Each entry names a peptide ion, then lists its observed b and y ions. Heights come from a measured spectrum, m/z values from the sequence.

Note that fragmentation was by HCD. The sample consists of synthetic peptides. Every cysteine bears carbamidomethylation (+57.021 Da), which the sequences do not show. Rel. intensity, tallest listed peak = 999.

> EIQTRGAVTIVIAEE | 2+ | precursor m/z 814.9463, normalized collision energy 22
148.060[299] y1
277.103[422] y2
348.140[302] y3
461.224[226] y4
535.304[366] b10(2+)
560.293[148] y5
584.838[999] b11(2+)
641.380[523] b12(2+)
676.898[412] b13(2+)
855.468[248] b8
956.516[143] b9
1069.600[416] b10
1168.668[617] b11
1281.753[364] b12
1352.790[164] b13

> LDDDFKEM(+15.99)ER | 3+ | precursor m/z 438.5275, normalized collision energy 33
175.119[509] y1
226.102[47] y3(2+)
229.118[235] b2
304.162[161] y2
354.671[332] y5(2+)
428.205[709] y6(2+)
451.197[271] y3
459.172[69] b4
485.719[273] y7(2+)
543.232[365] y8(2+)
580.240[999] y4
600.745[650] y9(2+)
708.334[480] y5
855.403[126] y6

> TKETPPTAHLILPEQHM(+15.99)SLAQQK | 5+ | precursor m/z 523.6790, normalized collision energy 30
147.113[250] y1
230.150[93] b2
275.171[65] y2
279.150[72] b5(2+)
359.193[80] b3
438.215[205] y11(3+)
460.240[486] b4
474.267[218] y4
479.742[71] y8(2+)
482.248[230] b9(2+)
538.790[265] b10(2+)
595.332[271] b11(2+)
608.293[54] y10(2+)
651.874[162] b12(2+)
656.819[999] y11(2+)
674.383[95] y6
686.698[590] y18(3+)
713.361[187] y12(2+)
821.419[150] y7
826.430[182] b8
826.445[182] y14(2+)
958.477[67] y8

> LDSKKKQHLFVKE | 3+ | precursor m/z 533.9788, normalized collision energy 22
148.060[628] y1
229.118[171] b2
276.155[146] y2
386.721[100] y6(2+)
483.280[160] b8(2+)
514.798[83] y8(2+)
539.822[392] b9(2+)
578.846[197] y9(2+)
613.356[118] b10(2+)
642.893[64] y10(2+)
662.890[790] b11(2+)
686.409[710] y11(2+)
726.938[999] b12(2+)
743.922[274] y12(2+)

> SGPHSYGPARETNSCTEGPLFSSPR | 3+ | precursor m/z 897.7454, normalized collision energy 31
175.119[144] y1
379.172[755] b4
446.236[248] y4
466.204[504] b5
593.304[295] y5
629.268[125] b6
677.810[130] b13(2+)
686.289[249] b7
803.441[375] y7
860.462[714] y8
916.387[129] b17(2+)
944.898[160] b18(2+)
989.505[208] y9
1003.473[174] y18(2+)
1031.984[844] y19(2+)
1090.553[338] y10
1113.516[708] y20(2+)
1139.523[122] b11
1157.032[999] y21(2+)
1225.561[288] y22(2+)
1250.583[185] y11
1337.615[138] y12